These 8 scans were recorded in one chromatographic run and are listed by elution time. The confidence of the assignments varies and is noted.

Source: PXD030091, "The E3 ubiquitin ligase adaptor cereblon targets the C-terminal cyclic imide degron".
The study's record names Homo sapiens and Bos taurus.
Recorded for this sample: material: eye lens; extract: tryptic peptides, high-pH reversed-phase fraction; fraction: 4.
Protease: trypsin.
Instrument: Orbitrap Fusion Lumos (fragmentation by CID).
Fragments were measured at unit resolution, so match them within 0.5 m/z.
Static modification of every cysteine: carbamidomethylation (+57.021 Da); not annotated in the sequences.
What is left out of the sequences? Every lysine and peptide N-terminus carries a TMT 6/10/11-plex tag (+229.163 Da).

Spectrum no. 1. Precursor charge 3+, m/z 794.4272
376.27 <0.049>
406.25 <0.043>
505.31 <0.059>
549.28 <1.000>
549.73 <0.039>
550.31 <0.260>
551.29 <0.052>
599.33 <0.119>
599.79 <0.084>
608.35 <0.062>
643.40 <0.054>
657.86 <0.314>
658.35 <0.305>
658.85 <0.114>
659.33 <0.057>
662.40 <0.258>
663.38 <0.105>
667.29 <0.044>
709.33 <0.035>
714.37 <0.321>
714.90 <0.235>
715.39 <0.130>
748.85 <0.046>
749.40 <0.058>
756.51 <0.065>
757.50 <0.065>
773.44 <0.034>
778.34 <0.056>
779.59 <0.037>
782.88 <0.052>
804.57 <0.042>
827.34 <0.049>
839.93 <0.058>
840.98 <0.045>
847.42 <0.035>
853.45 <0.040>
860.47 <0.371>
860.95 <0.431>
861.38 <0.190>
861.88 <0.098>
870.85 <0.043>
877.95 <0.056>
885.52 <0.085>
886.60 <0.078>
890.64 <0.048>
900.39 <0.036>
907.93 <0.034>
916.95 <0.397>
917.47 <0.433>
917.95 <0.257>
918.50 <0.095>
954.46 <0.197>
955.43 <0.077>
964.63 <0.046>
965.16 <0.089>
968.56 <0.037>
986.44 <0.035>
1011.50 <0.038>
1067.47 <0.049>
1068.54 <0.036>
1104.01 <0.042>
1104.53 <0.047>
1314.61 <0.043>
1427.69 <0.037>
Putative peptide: SLNVLEGSWVLYELPNYR (fairly high)
PTMs: only the fixed ones
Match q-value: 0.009
Cleavage: one end was not made by the enzyme
Residues whose order the peaks leave open: S1-V4, G7-W9, Y12-E13, P15-R18
Ions assigned: {"y4": 549.28, "b9-H2O 2+": 599.33, "b9 2+": 608.35, "b4": 643.40, "b10 2+": 657.86, "y5": 662.40, "y5 13C": 663.38, "b11 2+": 714.37, "y12 2+": 748.85, "b5": 756.51, "y6-H2O": 773.44, "b13 2+": 860.95, "b6": 885.52, "b14 2+": 917.47, "y7": 954.46, "y7 13C": 955.43, "b8-H2O": 1011.50, "y8": 1067.47, "y8 13C": 1068.54, "b10": 1314.61, "b11": 1427.69}

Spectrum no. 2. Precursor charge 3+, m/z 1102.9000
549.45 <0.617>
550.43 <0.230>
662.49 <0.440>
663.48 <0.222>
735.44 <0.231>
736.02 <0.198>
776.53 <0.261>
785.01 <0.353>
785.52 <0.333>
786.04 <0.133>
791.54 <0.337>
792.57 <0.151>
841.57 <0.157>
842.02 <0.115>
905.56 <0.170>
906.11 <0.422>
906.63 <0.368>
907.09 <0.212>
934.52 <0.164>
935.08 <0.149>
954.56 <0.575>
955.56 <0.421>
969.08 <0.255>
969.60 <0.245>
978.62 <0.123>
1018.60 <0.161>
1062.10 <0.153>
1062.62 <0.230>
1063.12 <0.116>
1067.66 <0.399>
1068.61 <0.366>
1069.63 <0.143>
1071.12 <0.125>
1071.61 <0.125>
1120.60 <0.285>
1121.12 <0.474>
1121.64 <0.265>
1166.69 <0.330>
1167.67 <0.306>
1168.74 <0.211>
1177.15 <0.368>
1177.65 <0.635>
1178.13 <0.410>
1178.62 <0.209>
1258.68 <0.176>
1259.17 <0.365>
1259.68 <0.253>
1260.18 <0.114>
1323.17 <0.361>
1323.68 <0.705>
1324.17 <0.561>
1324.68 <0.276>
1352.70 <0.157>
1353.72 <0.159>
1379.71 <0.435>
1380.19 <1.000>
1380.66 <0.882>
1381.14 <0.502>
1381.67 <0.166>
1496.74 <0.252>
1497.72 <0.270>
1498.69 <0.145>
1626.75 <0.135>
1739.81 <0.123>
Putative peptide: FHFN[+0.9840]EIHSLNVLEGSWVLYELPNYR (fairly high)
PTMs: deamidation on N4
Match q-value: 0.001
Residues whose order the peaks leave open: F1-N4, H7-N10, P22-R25
Ions assigned: {"y4": 549.45, "y4 13C": 550.43, "y5": 662.49, "y5 13C": 663.48, "b10 2+": 735.44, "b4": 776.53, "b11 2+": 785.01, "y6": 791.54, "y6 13C": 792.57, "b12 2+": 841.57, "b5": 905.56, "b13 2+": 906.11, "b14 2+": 934.52, "y7": 954.56, "y7 13C": 955.56, "b15-H2O 2+": 969.08, "b6": 1018.60, "b16-H2O 2+": 1062.10, "y8": 1067.66, "b16 2+": 1071.12, "b17 2+": 1120.60, "y9": 1166.69, "y9 13C": 1167.67, "b18 2+": 1177.15, "b19 2+": 1258.68, "b20 2+": 1323.17, "y10": 1352.70, "y10 13C": 1353.72, "b21 2+": 1380.19, "y12": 1496.74, "y12 13C": 1497.72}

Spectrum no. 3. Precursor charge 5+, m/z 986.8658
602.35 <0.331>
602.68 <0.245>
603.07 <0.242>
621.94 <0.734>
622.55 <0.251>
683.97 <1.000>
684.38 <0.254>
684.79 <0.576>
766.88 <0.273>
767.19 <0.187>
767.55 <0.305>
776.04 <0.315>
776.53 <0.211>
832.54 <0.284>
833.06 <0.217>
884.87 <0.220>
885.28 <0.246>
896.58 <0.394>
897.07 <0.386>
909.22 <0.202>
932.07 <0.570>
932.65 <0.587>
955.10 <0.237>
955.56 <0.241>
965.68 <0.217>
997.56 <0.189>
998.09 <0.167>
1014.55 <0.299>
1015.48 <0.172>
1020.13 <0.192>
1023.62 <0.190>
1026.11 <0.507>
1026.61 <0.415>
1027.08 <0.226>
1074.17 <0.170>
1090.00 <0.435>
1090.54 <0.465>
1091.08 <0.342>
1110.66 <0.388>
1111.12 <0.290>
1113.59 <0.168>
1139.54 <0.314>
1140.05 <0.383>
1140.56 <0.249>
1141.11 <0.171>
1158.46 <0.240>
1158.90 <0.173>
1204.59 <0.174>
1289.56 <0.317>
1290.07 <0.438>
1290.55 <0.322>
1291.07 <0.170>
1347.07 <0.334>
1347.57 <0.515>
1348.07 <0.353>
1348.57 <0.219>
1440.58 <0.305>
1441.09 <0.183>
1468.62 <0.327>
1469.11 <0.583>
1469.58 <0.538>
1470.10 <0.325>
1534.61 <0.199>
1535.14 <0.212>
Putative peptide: KGELSDDYPSLQAMGWDGN[+0.9840]EVGSFHVHSGAWVCSQFPGYR (very low) or KGELSDDYPSLQAMGWDGNEVGSFHVHSGAWVCSQFPGYR isolated at M+1 (very low) or KGELSDDYPSLQAMGWDGNEVGSFHVHSGAWVCSQ[+0.9840]FPGYR (very low)
Ions assigned (top candidate): {"b7 2+": 602.35, "b8 2+": 683.97, "y6": 767.55, "b10 2+": 776.04, "b11 2+": 832.54, "b12 2+": 896.58, "b13 2+": 932.07, "b5-H2O": 955.56, "b14 2+ or y8-NH3": 997.56, "y8": 1014.55, "y8 13C": 1015.48, "y27 3+": 1023.62, "b15 2+": 1026.11, "y29 3+ or y19 2+": 1090.00, "y9": 1113.59, "y20 2+": 1139.54, "y23 2+": 1290.07, "y24 2+": 1347.57, "y25 2+": 1440.58, "y26 2+": 1469.11, "y27 2+": 1535.14}

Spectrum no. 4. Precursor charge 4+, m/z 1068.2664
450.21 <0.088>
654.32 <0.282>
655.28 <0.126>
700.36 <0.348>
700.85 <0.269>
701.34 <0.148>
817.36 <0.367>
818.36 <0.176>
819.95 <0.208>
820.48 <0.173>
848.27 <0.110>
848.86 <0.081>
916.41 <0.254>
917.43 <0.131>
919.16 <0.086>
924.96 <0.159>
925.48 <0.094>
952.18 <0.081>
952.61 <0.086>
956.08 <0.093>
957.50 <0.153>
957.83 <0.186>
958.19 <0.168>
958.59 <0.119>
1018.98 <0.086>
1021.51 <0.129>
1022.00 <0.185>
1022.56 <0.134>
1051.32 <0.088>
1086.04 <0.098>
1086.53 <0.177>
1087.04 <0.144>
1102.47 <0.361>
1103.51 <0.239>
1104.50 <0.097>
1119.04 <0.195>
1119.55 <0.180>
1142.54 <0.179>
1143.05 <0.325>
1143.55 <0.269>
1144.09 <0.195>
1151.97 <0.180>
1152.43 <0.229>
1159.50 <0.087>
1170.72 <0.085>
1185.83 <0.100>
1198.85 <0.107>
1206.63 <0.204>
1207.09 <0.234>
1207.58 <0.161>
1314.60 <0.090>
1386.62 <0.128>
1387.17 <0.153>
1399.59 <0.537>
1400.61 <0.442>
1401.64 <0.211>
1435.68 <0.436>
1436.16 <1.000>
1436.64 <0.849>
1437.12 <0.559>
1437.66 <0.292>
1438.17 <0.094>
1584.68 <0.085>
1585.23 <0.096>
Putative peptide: LCLFEGANFKGNTMEIQEDDVPSLWVYGFCDR isolated at M+1 (low) or LCLFEGAN[+0.9840]FKGNTMEIQEDDVPSLWVYGFCDR (very low) or LCLFEGANFKGN[+0.9840]TMEIQEDDVPSLWVYGFCDR (very low) or LCLFEGANFKGNTMEIQ[+0.9840]EDDVPSLWVYGFCDR (very low)
Deamidation and a 13C precursor both add about 1 Da.
Ions assigned (top candidate): {"y3": 450.21, "y5": 654.32, "y5 13C": 655.28, "y11 2+": 700.36, "y6": 817.36, "y6 13C": 818.36, "b10 2+": 819.95, "y7": 916.41, "y7 13C": 917.43, "b13 2+": 956.08, "b14 2+": 1021.51, "b15 2+": 1086.04, "y8": 1102.47, "y8 13C": 1103.51, "b16 2+": 1143.05, "b17 2+": 1206.63, "y11": 1399.59, "y11 13C": 1400.61, "b21 2+": 1436.16}

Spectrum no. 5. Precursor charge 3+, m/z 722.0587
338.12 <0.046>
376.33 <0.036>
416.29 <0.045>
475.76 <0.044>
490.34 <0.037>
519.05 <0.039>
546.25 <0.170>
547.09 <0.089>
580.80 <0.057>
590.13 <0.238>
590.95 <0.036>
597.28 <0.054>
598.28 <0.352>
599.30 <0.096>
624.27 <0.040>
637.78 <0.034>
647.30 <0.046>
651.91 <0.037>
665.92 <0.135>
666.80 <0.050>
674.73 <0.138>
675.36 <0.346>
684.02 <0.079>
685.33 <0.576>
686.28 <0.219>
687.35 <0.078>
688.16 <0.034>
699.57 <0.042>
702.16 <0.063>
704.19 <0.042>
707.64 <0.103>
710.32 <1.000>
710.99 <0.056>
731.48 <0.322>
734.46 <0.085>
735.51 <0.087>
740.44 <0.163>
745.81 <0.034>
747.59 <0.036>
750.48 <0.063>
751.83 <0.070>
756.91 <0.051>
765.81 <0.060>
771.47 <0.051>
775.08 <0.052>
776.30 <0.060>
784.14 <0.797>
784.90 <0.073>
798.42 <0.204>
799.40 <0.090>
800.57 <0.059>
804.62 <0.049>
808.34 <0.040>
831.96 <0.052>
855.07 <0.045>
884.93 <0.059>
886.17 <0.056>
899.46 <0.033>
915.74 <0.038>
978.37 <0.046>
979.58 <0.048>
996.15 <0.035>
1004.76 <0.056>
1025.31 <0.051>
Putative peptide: YDLLPFLSSTISPYYR (high)
PTMs: only the fixed ones
Cleavage: one end was not made by the enzyme
Residues whose order the peaks leave open: Y1-L4, P5-L7, P13-Y14, Y15-R16
Ions assigned: {"y2": 338.12, "b7 2+": 546.25, "b8 2+": 590.13, "y4": 598.28, "y4 13C": 599.30, "b10-H2O 2+": 674.73, "y5": 685.33, "y5 13C": 686.28, "b11-H2O 2+": 731.48, "b4": 734.46, "b11 2+": 740.44, "b12 2+": 784.14, "y6": 798.42, "y6 13C": 799.40, "y7": 899.46}

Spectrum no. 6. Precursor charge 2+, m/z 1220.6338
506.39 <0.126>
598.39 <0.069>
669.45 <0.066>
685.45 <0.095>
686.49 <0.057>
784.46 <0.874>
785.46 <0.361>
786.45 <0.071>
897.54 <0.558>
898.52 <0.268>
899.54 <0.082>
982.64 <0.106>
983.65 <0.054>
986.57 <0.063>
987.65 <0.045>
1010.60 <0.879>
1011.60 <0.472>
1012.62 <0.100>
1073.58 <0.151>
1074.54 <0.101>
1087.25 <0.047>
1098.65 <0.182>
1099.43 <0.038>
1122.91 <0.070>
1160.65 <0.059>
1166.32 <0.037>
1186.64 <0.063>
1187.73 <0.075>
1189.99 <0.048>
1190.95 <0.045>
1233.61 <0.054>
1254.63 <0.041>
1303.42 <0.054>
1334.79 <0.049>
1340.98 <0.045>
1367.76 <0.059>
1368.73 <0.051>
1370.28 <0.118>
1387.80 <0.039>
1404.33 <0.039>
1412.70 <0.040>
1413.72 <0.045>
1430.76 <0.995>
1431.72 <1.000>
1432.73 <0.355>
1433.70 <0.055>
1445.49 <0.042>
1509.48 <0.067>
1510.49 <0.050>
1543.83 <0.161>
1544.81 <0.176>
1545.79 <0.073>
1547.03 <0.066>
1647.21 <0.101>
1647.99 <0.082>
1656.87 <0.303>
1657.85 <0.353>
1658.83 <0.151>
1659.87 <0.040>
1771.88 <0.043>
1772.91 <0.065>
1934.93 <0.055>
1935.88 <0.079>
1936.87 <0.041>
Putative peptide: FEYDLLPFLSSTISPYYR (high)
PTMs: only the fixed ones
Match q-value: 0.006
Cleavage: one end was not made by the enzyme
Residues whose order the peaks leave open: F1-E2, P7-F8, T12-I13, P15-R18
Ions assigned: {"b2": 506.39, "y4": 598.39, "b3": 669.45, "y5": 685.45, "b4": 784.46, "b4 13C": 785.46, "b5": 897.54, "b5 13C": 898.52, "y7": 899.54, "a6": 982.64, "y8": 986.57, "y8 13C": 987.65, "b6": 1010.60, "b6 13C": 1011.60, "y9": 1073.58, "y9 13C": 1074.54, "y10": 1186.64, "b8": 1254.63, "b9": 1367.76, "b9 13C": 1368.73, "y12-H2O": 1412.70, "y12-NH3": 1413.72, "y12": 1430.76, "y12 13C": 1431.72, "y13": 1543.83, "y13 13C": 1544.81, "y14": 1656.87, "y14 13C": 1657.85, "y15": 1771.88, "y16": 1934.93, "y16 13C": 1935.88}

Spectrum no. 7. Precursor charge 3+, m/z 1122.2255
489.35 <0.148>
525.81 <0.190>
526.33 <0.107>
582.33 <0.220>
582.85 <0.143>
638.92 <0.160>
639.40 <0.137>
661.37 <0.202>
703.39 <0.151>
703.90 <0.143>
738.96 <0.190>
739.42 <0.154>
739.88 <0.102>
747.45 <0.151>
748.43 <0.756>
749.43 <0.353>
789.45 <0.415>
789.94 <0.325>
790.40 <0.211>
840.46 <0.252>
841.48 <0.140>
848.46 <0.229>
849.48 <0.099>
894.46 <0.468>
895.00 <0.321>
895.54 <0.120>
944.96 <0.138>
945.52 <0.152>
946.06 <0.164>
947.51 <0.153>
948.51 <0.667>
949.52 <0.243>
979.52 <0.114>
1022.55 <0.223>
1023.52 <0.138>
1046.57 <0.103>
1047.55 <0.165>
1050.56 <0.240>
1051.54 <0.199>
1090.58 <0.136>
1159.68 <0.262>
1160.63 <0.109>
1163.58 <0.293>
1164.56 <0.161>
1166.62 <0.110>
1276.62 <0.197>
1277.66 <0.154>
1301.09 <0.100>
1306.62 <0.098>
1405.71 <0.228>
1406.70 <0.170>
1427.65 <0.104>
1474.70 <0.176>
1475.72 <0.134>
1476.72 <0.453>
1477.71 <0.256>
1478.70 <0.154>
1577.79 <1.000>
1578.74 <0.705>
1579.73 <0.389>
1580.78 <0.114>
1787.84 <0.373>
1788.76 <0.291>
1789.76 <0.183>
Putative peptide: MGMEAVMALLEATPDTPACVVSLSGN[+0.9840]QSVR (medium) or MGMEAVMALLEATPDTPACVVSLSGNQ[+0.9840]SVR (very low)
The doubt is over which residue is modified.
Ions assigned (top candidate): {"y4": 489.35, "y6": 661.37, "y7": 748.43, "b13 2+": 789.45, "b6": 848.46, "b6 13C": 849.48, "y17 2+": 894.46, "y18 2+": 944.96, "b16 2+": 946.06, "y9": 948.51, "y9 13C": 949.52, "b7": 979.52, "a8": 1022.55, "y10": 1047.55, "b8": 1050.56, "b8 13C": 1051.54, "b20 2+": 1159.68, "b9": 1163.58, "b9 13C": 1164.56, "b10": 1276.62, "b10 13C": 1277.66, "y12": 1306.62, "b11": 1405.71, "b11 13C": 1406.70, "y14 or y28 2+": 1474.70, "b12": 1476.72, "b12 13C": 1477.71, "b13": 1577.79, "b13 13C": 1578.74, "y17": 1787.84, "y17 13C": 1788.76}

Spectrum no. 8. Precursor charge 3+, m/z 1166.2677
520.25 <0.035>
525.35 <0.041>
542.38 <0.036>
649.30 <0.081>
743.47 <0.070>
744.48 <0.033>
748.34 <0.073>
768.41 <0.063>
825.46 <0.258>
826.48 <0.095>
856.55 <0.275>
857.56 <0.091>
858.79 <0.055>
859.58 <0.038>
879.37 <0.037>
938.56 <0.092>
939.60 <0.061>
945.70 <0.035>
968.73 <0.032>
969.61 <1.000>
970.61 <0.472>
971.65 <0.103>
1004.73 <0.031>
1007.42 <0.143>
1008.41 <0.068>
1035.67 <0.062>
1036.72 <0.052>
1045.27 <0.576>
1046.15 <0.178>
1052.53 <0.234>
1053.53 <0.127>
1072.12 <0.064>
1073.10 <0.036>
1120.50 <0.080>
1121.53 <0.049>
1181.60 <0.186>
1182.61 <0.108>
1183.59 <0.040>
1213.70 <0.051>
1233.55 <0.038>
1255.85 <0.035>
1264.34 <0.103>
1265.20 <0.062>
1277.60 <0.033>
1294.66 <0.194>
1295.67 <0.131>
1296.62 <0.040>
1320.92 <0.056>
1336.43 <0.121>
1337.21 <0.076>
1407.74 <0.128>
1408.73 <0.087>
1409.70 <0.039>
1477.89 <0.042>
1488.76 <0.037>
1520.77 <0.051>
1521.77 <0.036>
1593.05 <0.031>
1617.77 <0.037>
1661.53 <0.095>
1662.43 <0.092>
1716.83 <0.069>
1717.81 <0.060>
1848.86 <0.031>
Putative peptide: ALQSNIIPFCDEVMQLLLENLGNENVHR isolated at M+1 (fairly high)
PTMs: only the fixed ones
Residues whose order the peaks leave open: A1-Q3, S4-N5, P8-F9, C10-D11, M14-Q15, N23-V26
Ions assigned: {"b3": 542.38, "b5": 743.47, "b5 13C": 744.48, "y6": 768.41, "y7": 825.46, "y7 13C": 826.48, "b6": 856.55, "b6 13C": 857.56, "y8": 938.56, "y8 13C": 939.60, "b7": 969.61, "b7 13C": 970.61, "y17 2+": 1004.73, "b16 2+": 1045.27, "y9": 1052.53, "y9 13C": 1053.53, "y10": 1181.60, "y10 13C": 1182.61, "b9": 1213.70, "y21 2+": 1264.34, "y11-NH3": 1277.60, "y11": 1294.66, "y11 13C": 1295.67, "y22 2+": 1320.92, "b21 2+": 1336.43, "y12": 1407.74, "y12 13C": 1408.73, "b11": 1488.76, "y13": 1520.77, "y13 13C": 1521.77, "b26 2+": 1593.05, "b12": 1617.77, "b27 2+": 1661.53, "b13": 1716.83, "b13 13C": 1717.81}